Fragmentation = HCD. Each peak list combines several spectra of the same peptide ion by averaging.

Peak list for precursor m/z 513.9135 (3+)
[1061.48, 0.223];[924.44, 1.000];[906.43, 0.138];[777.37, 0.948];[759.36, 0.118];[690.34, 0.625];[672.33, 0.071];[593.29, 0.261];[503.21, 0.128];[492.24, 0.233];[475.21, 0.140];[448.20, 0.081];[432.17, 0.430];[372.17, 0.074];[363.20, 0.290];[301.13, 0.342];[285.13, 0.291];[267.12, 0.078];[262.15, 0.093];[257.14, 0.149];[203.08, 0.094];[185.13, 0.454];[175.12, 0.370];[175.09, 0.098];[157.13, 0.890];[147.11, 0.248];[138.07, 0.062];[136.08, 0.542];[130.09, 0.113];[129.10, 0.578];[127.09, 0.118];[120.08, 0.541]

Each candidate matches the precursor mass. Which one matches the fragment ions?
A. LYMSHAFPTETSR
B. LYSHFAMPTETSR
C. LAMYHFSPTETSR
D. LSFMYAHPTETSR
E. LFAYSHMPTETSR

Result: C, LAMYHFSPTETSR. How many b and y ions match? 6 for A, 6 for B, 9 for C, 7 for D and 6 for E.

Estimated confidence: 99%
Assigned peaks:
- 175.12: y1 +R
- 262.15: y2 +S
- 363.20: y3 +T
- 492.24: y4 +E
- 593.29: y5 +T
- 690.34: y6 +P
- 777.37: y7 +S
- 924.44: y8 +F
- 185.13: b2 +LA
- 475.21: y4-NH3
- 672.33: y6-H2O
- 759.36: y7-H2O
- 906.43: y8-H2O
- 157.13: a2
- 175.09: internal AM-CO
- 203.08: internal AM
- 257.14: internal HF-CO
- 285.13: internal HF
- 301.13: internal YH
- 372.17: internal HFS
- 432.17: internal MYH
- 448.20: internal YHF
- 503.21: internal AMYH
- 120.08: Imm-F
- 136.08: Imm-Y